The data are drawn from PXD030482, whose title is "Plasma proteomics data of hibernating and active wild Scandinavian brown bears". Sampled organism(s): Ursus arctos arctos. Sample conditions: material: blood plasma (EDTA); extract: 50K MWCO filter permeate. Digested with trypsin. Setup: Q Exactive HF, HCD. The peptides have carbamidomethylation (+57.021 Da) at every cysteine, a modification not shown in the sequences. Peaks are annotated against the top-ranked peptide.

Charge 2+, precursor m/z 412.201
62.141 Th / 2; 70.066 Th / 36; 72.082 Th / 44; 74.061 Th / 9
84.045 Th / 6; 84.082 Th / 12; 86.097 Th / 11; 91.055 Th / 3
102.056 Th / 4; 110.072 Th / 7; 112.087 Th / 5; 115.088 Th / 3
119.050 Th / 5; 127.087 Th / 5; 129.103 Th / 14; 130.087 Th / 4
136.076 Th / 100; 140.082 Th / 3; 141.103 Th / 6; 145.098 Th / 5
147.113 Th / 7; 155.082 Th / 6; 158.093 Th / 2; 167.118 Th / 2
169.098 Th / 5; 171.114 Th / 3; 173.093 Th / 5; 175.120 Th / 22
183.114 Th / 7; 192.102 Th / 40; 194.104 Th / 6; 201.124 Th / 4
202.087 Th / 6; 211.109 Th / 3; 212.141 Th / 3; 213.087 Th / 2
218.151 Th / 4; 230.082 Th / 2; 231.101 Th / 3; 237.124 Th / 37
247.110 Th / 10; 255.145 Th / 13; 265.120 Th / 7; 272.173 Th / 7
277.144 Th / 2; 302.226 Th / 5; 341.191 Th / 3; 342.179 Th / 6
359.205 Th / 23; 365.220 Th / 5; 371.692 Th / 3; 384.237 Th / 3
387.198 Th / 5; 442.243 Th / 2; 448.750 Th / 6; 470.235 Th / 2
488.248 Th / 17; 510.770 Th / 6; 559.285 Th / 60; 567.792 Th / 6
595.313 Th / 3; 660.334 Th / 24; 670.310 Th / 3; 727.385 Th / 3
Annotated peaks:
* 175.12 = y1 +R
* 272.17 = y2 +P
* 359.21 = y3 +S
* 488.25 = y4 +E
* 559.29 = y5 +A
* 660.33 = y6 +T
* 265.12 = b2 +YT
* 158.09 = y1-NH3
* 255.15 = y2-NH3
* 341.19 = y3-H2O
* 342.18 = y3-NH3
* 470.24 = y4-H2O
* 247.11 = b2-H2O
* 237.12 = a2
* 145.10 = internal-TA-CO
* 155.08 = internal-TA-H2O
* 173.09 = internal-TA
* 70.07 = immonium P
* 74.06 = immonium T
* 84.05 = immonium E-H2O
* 102.06 = immonium E
* 112.09 = immonium R-NH3
* 136.08 = immonium Y
Peptide call: YTAESPR, 99%
Elemental formula: C35H54N10O13 | Bond coverage: 6 of 6 | Measured neutral mass: 822.387 Da